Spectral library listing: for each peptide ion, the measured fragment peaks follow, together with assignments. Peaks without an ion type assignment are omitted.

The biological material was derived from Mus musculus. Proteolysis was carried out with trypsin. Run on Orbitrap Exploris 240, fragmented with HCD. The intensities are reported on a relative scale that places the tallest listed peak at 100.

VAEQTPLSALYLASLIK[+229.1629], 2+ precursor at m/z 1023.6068
376.275; 100 [y1]
689.475; 77 [y4]
760.511; 71 [y5]
230.170; 65 [whole tag]
1036.659; 59 [y7]
1517.950; 57 [y12]
873.596; 56 [y6]
489.359; 55 [y2]
1149.745; 29 [y8]
240.098; 28 [EQ-H2O internal]
602.443; 28 [y3]
1307.813; 28 [y10]
171.112; 25 [b2]
369.213; 24 [PLSA internal]
1220.783; 23 [y9]
258.108; 22 [EQ internal]
341.145; 20 [EQT-H2O internal]
201.087; 20 [AE internal]
212.102; 18 [QT-H2O internal]
211.144; 17 [PL internal]
183.149; 17 [PL-CO internal]
300.155; 16 [b3]
298.176; 16 [PLS internal]
482.296; 16 [PLSAL internal]
272.160; 15 [a3]
645.359; 14 [PLSALY internal]
230.113; 12 [QT internal]
143.118; 12 [a2]
511.250; 11 [b5-H2O]
529.262; 11 [b5]
329.145; 11 [AEQ internal]
430.193; 9 [AEQT internal]
136.076; 8 [Y immonium]
359.156; 8 [EQT internal]
201.123; 7 [LS internal]
435.223; 7 [SALY internal]
428.213; 6 [b4]
277.154; 6 [LY internal]
P(correct): 0.99